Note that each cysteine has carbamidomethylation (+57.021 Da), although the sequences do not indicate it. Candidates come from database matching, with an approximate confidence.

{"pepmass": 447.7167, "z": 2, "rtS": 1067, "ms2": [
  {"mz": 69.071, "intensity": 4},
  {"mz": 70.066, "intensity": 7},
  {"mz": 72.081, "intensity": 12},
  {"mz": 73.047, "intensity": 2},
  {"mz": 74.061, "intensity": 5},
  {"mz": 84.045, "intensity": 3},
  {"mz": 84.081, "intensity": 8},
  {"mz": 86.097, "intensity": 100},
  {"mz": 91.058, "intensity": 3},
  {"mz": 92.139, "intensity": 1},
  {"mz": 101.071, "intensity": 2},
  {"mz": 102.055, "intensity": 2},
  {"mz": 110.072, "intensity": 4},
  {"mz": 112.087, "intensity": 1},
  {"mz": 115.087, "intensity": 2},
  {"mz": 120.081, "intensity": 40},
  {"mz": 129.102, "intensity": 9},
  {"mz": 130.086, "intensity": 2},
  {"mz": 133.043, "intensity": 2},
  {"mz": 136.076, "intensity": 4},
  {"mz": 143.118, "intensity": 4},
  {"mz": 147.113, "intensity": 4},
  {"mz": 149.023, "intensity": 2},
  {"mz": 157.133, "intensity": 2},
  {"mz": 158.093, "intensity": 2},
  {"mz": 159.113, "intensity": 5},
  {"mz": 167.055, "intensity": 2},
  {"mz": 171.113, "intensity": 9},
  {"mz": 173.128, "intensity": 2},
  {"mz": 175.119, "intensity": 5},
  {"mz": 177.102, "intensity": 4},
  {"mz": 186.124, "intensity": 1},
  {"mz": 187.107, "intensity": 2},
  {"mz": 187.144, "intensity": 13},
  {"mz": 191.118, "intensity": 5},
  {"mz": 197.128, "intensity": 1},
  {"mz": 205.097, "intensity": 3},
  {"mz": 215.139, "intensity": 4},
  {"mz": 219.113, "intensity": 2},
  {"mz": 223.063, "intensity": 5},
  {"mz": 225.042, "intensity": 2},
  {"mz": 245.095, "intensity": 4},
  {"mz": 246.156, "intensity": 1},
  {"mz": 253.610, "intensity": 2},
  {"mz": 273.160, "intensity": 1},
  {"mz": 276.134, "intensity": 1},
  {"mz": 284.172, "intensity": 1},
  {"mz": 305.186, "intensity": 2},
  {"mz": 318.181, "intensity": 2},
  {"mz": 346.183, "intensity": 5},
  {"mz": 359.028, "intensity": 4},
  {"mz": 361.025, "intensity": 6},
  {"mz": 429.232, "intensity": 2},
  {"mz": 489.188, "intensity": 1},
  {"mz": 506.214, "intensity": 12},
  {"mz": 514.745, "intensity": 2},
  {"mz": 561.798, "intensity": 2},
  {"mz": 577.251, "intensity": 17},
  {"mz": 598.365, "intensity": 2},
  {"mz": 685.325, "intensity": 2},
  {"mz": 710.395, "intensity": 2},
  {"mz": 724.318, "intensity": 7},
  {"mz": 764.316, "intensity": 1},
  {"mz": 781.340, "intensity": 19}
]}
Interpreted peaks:
86.097: immonium L/I
112.087: immonium R-NH3
120.081: immonium F
133.043: immonium C(cam)
143.118: a2
158.093: y1-NH3
171.113: b2
175.119: y1
177.102: int. GF-CO
191.118: int. FA-CO
205.097: int. GF
219.113: int. FA
245.095: y4-NH3^2+
253.610: y4^2+
276.134: int. GFA
318.181: b3
346.183: y3
489.188: y4-NH3
506.214: y4
577.251: y5
724.318: y6
764.316: y7-NH3
781.340: y7
Best candidate: IGFACGNR - 99%
Modified residues: only the fixed ones
Formula: C37H59N13O11S
Theoretical neutral mass: 893.4178 Da
Precursor mass error: +1.2 ppm
Share of listed intensity explained: 63%
Source protein: Aminotransferase (aspC, L7VIP0)
Residues: 245-252
Taxon: Thermoclostridium stercorarium
Residues the ladder does not order: G6-N7

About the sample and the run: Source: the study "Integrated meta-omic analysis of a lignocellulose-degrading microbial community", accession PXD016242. Experimental condition: organism: SEM1b microbial consortium (Ruminiclostridium thermocellum, Coprothermobacter proteolyticus, Methanothermobacter thermautotrophicus and others); material: cells from culture; medium: spruce cellulose medium; time: 23 h. Proteins were cut into peptides with trypsin. Instrument used: Q Exactive. Fragmentation used: HCD.